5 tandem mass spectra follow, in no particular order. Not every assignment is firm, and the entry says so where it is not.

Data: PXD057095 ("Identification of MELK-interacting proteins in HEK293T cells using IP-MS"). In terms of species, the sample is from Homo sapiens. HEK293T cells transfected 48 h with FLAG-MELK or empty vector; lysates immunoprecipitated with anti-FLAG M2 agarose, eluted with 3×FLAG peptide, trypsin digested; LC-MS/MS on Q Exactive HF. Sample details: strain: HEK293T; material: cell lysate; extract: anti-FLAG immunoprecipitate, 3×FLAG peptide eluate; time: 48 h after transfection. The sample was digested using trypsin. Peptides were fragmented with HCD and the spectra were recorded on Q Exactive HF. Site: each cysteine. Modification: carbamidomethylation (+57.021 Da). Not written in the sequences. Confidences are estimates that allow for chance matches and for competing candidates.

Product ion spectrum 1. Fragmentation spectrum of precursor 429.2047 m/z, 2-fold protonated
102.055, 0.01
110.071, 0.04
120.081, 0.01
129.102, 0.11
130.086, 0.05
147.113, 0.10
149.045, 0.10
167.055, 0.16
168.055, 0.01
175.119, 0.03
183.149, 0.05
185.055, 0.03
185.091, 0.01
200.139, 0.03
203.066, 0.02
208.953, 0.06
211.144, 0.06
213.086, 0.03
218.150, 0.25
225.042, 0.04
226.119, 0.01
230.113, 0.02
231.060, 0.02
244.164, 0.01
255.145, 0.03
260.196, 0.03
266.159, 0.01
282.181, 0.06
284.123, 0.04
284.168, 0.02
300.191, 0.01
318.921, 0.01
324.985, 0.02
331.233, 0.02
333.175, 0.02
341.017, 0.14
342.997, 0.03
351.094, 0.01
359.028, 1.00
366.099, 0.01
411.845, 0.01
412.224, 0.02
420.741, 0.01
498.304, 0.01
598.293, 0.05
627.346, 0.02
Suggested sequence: DDETLHK
Estimated confidence: 65%
What each peak is:
102.055, 0.01 [immonium E]
110.071, 0.04 [immonium H]
120.081, 0.01 [?]
129.102, 0.11 [y1-H2O]
130.086, 0.05 [y1-NH3]
147.113, 0.10 [y1]
149.045, 0.10 [?]
167.055, 0.16 [?]
168.055, 0.01 [?]
175.119, 0.03 [?]
183.149, 0.05 [?]
185.055, 0.03 [?]
185.091, 0.01 [?]
200.139, 0.03 [?]
203.066, 0.02 [a2]
208.953, 0.06 [?]
211.144, 0.06 [?]
213.086, 0.03 [?]
218.150, 0.25 [?]
225.042, 0.04 [?]
226.119, 0.01 [?]
230.113, 0.02 [?]
231.060, 0.02 [b2]
244.164, 0.01 [?]
255.145, 0.03 [?]
260.196, 0.03 [?]
266.159, 0.01 [y2-H2O]
282.181, 0.06 [?]
284.123, 0.04 [?]
284.168, 0.02 [y2]
300.191, 0.01 [?]
318.921, 0.01 [?]
324.985, 0.02 [?]
331.233, 0.02 [?]
333.175, 0.02 [?]
341.017, 0.14 [?]
342.997, 0.03 [?]
351.094, 0.01 [?]
359.028, 1.00 [?]
366.099, 0.01 [?]
411.845, 0.01 [?]
412.224, 0.02 [?]
420.741, 0.01 [?]
498.304, 0.01 [y4]
598.293, 0.05 [?]
627.346, 0.02 [y5]

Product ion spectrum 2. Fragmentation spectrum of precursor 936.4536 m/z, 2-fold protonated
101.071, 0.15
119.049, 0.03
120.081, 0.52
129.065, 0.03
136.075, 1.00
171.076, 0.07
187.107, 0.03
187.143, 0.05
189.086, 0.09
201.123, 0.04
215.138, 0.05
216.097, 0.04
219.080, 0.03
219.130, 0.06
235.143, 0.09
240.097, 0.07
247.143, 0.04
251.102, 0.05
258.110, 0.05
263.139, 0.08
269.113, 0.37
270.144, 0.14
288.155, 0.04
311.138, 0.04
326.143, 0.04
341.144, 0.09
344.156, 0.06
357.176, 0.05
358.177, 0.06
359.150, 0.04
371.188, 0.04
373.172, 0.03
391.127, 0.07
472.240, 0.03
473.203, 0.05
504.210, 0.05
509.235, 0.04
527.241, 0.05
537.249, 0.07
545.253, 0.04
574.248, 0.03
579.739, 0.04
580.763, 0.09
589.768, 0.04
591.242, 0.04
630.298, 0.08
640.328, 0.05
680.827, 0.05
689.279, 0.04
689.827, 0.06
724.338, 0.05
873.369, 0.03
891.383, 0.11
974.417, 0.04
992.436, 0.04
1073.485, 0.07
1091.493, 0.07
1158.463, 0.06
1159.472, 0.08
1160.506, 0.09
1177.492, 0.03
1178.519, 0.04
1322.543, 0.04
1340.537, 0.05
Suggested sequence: MSGDLSSNVTVSVTSSTIS
Estimated confidence: 90%
PTMs: none | Calculated monoisotopic mass: 1870.8830 Da | Bond coverage: 9 of 18 | Protein's organism: Homo sapiens
What each peak is:
101.071, 0.15 [?]
119.049, 0.03 [?]
120.081, 0.52 [?]
129.065, 0.03 [?]
136.075, 1.00 [?]
171.076, 0.07 [?]
187.107, 0.03 [?]
187.143, 0.05 [?]
189.086, 0.09 [?]
201.123, 0.04 [y2-H2O]
215.138, 0.05 [?]
216.097, 0.04 [?]
219.080, 0.03 [b2]
219.130, 0.06 [y2]
235.143, 0.09 [?]
240.097, 0.07 [?]
247.143, 0.04 [?]
251.102, 0.05 [?]
258.110, 0.05 [?]
263.139, 0.08 [?]
269.113, 0.37 [?]
270.144, 0.14 [?]
288.155, 0.04 [?]
311.138, 0.04 [?]
326.143, 0.04 [?]
341.144, 0.09 [?]
344.156, 0.06 [?]
357.176, 0.05 [?]
358.177, 0.06 [?]
359.150, 0.04 [?]
371.188, 0.04 [?]
373.172, 0.03 [?]
391.127, 0.07 [b4]
472.240, 0.03 [?]
473.203, 0.05 [?]
504.210, 0.05 [b5]
509.235, 0.04 [?]
527.241, 0.05 [?]
537.249, 0.07 [?]
545.253, 0.04 [?]
574.248, 0.03 [?]
579.739, 0.04 [?]
580.763, 0.09 [?]
589.768, 0.04 [?]
591.242, 0.04 [b6]
630.298, 0.08 [?]
640.328, 0.05 [?]
680.827, 0.05 [?]
689.279, 0.04 [?]
689.827, 0.06 [?]
724.338, 0.05 [?]
873.369, 0.03 [b9-H2O]
891.383, 0.11 [b9]
974.417, 0.04 [b10-H2O]
992.436, 0.04 [b10]
1073.485, 0.07 [b11-H2O]
1091.493, 0.07 [b11]
1158.463, 0.06 [?]
1159.472, 0.08 [?]
1160.506, 0.09 [b12-H2O]
1177.492, 0.03 [?]
1178.519, 0.04 [b12]
1322.543, 0.04 [?]
1340.537, 0.05 [?]

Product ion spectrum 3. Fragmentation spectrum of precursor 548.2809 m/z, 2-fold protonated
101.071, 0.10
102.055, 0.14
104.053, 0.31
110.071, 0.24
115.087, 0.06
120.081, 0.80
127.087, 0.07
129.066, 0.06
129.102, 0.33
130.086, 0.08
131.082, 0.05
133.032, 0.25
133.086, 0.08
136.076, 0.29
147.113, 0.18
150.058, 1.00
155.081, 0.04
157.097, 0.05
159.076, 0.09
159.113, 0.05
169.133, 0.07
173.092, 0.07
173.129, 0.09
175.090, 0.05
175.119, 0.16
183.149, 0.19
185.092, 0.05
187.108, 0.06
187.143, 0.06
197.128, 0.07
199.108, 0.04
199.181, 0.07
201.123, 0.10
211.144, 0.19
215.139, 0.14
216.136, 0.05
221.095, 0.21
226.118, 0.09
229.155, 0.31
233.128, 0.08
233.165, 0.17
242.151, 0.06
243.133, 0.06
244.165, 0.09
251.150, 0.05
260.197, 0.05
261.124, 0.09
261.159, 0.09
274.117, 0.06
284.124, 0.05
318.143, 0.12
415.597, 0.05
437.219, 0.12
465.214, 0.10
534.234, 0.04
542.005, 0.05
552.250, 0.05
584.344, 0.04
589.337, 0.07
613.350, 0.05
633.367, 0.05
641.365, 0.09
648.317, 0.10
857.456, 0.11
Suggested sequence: LPLPYGFSAM
Estimated confidence: 99%
PTMs: none | Calculated monoisotopic mass: 1094.5471 Da | Bond coverage: 5 of 9 | Protein's organism: Homo sapiens
What each peak is:
101.071, 0.10 [?]
102.055, 0.14 [?]
104.053, 0.31 [immonium M]
110.071, 0.24 [?]
115.087, 0.06 [?]
120.081, 0.80 [immonium F]
127.087, 0.07 [?]
129.066, 0.06 [?]
129.102, 0.33 [?]
130.086, 0.08 [?]
131.082, 0.05 [?]
133.032, 0.25 [?]
133.086, 0.08 [?]
136.076, 0.29 [immonium Y]
147.113, 0.18 [?]
150.058, 1.00 [y1]
155.081, 0.04 [?]
157.097, 0.05 [?]
159.076, 0.09 [?]
159.113, 0.05 [?]
169.133, 0.07 [?]
173.092, 0.07 [?]
173.129, 0.09 [?]
175.090, 0.05 [?]
175.119, 0.16 [?]
183.149, 0.19 [a2]
185.092, 0.05 [?]
187.108, 0.06 [?]
187.143, 0.06 [?]
197.128, 0.07 [?]
199.108, 0.04 [?]
199.181, 0.07 [?]
201.123, 0.10 [?]
211.144, 0.19 [b2]
215.139, 0.14 [?]
216.136, 0.05 [?]
221.095, 0.21 [y2]
226.118, 0.09 [?]
229.155, 0.31 [?]
233.128, 0.08 [?]
233.165, 0.17 [?]
242.151, 0.06 [?]
243.133, 0.06 [?]
244.165, 0.09 [?]
251.150, 0.05 [?]
260.197, 0.05 [?]
261.124, 0.09 [?]
261.159, 0.09 [?]
274.117, 0.06 [?]
284.124, 0.05 [?]
318.143, 0.12 [internal PYG]
415.597, 0.05 [?]
437.219, 0.12 [?]
465.214, 0.10 [internal PYGF]
534.234, 0.04 [?]
542.005, 0.05 [?]
552.250, 0.05 [?]
584.344, 0.04 [b5]
589.337, 0.07 [?]
613.350, 0.05 [?]
633.367, 0.05 [?]
641.365, 0.09 [b6]
648.317, 0.10 [?]
857.456, 0.11 [b8-H2O]

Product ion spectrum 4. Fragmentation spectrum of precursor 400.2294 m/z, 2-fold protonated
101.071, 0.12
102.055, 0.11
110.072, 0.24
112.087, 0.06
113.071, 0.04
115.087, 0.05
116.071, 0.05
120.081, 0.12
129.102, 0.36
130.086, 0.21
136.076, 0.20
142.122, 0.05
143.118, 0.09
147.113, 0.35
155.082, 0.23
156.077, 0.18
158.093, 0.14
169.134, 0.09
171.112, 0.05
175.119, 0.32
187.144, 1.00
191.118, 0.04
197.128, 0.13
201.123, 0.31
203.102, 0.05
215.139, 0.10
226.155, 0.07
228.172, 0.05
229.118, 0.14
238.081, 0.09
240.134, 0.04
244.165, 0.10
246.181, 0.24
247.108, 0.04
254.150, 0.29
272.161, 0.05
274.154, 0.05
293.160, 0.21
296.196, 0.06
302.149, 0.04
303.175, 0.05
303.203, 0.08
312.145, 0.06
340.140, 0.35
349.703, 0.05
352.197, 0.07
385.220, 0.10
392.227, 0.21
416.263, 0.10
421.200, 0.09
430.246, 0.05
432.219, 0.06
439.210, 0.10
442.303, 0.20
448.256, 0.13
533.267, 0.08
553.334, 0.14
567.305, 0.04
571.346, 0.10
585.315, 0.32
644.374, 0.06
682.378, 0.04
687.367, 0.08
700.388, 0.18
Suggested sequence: TIP[Oxidation]EPVK
Estimated confidence: 20%
Next best: VEVVEPK (confidence 15%); TIPEP[Oxidation]VK (confidence 15%)
What each peak is (first sequence):
101.071, 0.12 [?]
102.055, 0.11 [immonium E]
110.072, 0.24 [?]
112.087, 0.06 [?]
113.071, 0.04 [?]
115.087, 0.05 [?]
116.071, 0.05 [?]
120.081, 0.12 [?]
129.102, 0.36 [y1-H2O]
130.086, 0.21 [y1-NH3]
136.076, 0.20 [?]
142.122, 0.05 [?]
143.118, 0.09 [?]
147.113, 0.35 [y1]
155.082, 0.23 [?]
156.077, 0.18 [?]
158.093, 0.14 [?]
169.134, 0.09 [?]
171.112, 0.05 [?]
175.119, 0.32 [?]
187.144, 1.00 [a2]
191.118, 0.04 [?]
197.128, 0.13 [b2-H2O]
201.123, 0.31 [?]
203.102, 0.05 [?]
215.139, 0.10 [b2]
226.155, 0.07 [?]
228.172, 0.05 [?]
229.118, 0.14 [?]
238.081, 0.09 [?]
240.134, 0.04 [?]
244.165, 0.10 [?]
246.181, 0.24 [y2]
247.108, 0.04 [?]
254.150, 0.29 [?]
272.161, 0.05 [?]
274.154, 0.05 [?]
293.160, 0.21 [y5²⁺]
296.196, 0.06 [?]
302.149, 0.04 [?]
303.175, 0.05 [?]
303.203, 0.08 [?]
312.145, 0.06 [?]
340.140, 0.35 [?]
349.703, 0.05 [y6²⁺]
352.197, 0.07 [?]
385.220, 0.10 [?]
392.227, 0.21 [?]
416.263, 0.10 [?]
421.200, 0.09 [?]
430.246, 0.05 [?]
432.219, 0.06 [?]
439.210, 0.10 [b4-H2O]
442.303, 0.20 [?]
448.256, 0.13 [?]
533.267, 0.08 [?]
553.334, 0.14 [?]
567.305, 0.04 [y5-H2O]
571.346, 0.10 [?]
585.315, 0.32 [y5]
644.374, 0.06 [?]
682.378, 0.04 [?]
687.367, 0.08 [?]
700.388, 0.18 [?]

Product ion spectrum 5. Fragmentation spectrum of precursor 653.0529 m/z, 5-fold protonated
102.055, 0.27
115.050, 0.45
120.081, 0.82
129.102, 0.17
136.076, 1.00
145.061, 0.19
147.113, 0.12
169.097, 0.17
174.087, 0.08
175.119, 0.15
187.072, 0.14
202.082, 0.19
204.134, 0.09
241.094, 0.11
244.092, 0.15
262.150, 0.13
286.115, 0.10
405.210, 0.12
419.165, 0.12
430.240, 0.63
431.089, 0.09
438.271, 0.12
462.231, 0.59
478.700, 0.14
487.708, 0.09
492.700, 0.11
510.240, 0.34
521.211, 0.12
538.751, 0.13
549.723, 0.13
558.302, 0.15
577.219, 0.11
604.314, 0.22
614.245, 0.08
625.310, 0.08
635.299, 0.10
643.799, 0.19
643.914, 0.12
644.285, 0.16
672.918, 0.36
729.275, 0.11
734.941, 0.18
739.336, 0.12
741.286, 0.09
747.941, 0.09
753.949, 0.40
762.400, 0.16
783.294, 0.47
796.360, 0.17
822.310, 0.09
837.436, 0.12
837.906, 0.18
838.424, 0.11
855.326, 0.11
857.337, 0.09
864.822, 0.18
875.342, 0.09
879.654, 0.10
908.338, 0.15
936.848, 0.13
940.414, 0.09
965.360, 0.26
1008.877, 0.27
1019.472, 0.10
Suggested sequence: GGSGGSHGGGSGFGGESGGSYGGGEEASGSGGGYGGGSGK and a potassium ion in place of a proton (+37.956 Da), position not fixed by the fragments
Estimated confidence: 40%
What each peak is:
102.055, 0.27 [immonium E]
115.050, 0.45 [b2]
120.081, 0.82 [immonium F]
129.102, 0.17 [y1-H2O]
136.076, 1.00 [immonium Y]
145.061, 0.19 [internal GS]
147.113, 0.12 [y1]
169.097, 0.17 [?]
174.087, 0.08 [a3]
175.119, 0.15 [?]
187.072, 0.14 [internal GE]
202.082, 0.19 [b3]
204.134, 0.09 [y2]
241.094, 0.11 [b4-H2O]
244.092, 0.15 [internal GGE]
262.150, 0.13 [?]
286.115, 0.10 [?]
405.210, 0.12 [y5]
419.165, 0.12 [b12-H2O²⁺]
430.240, 0.63 [?]
431.089, 0.09 [?]
438.271, 0.12 [?]
462.231, 0.59 [y6]
478.700, 0.14 [?]
487.708, 0.09 [?]
492.700, 0.11 [b13-H2O²⁺]
510.240, 0.34 [?]
521.211, 0.12 [b14-H2O²⁺]
538.751, 0.13 [?]
549.723, 0.13 [b15-H2O²⁺]
558.302, 0.15 [?]
577.219, 0.11 [?]
604.314, 0.22 [?]
614.245, 0.08 [b16-H2O²⁺]
625.310, 0.08 [?]
635.299, 0.10 [?]
643.799, 0.19 [?]
643.914, 0.12 [?]
644.285, 0.16 [?]
672.918, 0.36 [?]
729.275, 0.11 [?]
734.941, 0.18 [?]
739.336, 0.12 [y9]
741.286, 0.09 [?]
747.941, 0.09 [?]
753.949, 0.40 [?]
762.400, 0.16 [?]
783.294, 0.47 [y19²⁺]
796.360, 0.17 [y10]
822.310, 0.09 [?]
837.436, 0.12 [?]
837.906, 0.18 [?]
838.424, 0.11 [?]
855.326, 0.11 [b12]
857.337, 0.09 [?]
864.822, 0.18 [y20²⁺]
875.342, 0.09 [?]
879.654, 0.10 [?]
908.338, 0.15 [y21²⁺]
936.848, 0.13 [y22²⁺]
940.414, 0.09 [y12]
965.360, 0.26 [y23²⁺]
1008.877, 0.27 [y24²⁺]
1019.472, 0.10 [?]